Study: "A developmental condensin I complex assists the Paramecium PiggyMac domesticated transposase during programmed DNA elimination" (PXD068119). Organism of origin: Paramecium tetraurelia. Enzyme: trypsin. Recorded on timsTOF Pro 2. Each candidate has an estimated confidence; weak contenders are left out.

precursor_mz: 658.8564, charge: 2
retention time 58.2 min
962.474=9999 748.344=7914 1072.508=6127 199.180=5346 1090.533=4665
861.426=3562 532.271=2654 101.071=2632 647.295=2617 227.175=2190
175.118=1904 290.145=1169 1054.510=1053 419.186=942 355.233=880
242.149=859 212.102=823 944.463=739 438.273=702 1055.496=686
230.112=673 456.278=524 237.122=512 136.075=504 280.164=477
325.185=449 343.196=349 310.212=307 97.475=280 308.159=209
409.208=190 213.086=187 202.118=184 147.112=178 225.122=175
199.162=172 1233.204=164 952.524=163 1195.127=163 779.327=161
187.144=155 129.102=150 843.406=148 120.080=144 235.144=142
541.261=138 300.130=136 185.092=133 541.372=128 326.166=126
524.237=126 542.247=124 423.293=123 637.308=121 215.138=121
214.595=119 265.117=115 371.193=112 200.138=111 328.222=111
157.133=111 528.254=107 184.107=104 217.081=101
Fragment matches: 175.118 [y1 +R]; 290.145 [y2 +D]; 419.186 [y3 +E]; 532.271 [y4 +L]; 647.295 [y5 +D]; 748.344 [y6 +T]; 861.426 [y7 +L]; 962.474 [y8 +T]; 1090.533 [y9 +Q]; 227.175 [b2 +LL]; 355.233 [b3 +Q]; 456.278 [b4 +T]; 944.463 [y8-H2O]; 438.273 [b4-H2O]; 199.180 [a2]; 187.144 [internal TL-CO]; 202.118 [internal QT-CO]; 212.102 [internal QT-H2O]; 215.138 [internal TL]; 217.081 [internal TD]; 230.112 [internal QT]; 242.149 [internal LQ]; 325.185 [internal LQT-H2O]; 343.196 [internal LQT]; 101.071 [immonium Q]
Proposed sequence: LLQTLTDLEDR, moderate, 65% or LIQTLTDLEDR, very weak, 30%
I/L variants: identical fragment masses.
Observed mass: 1315.698 Da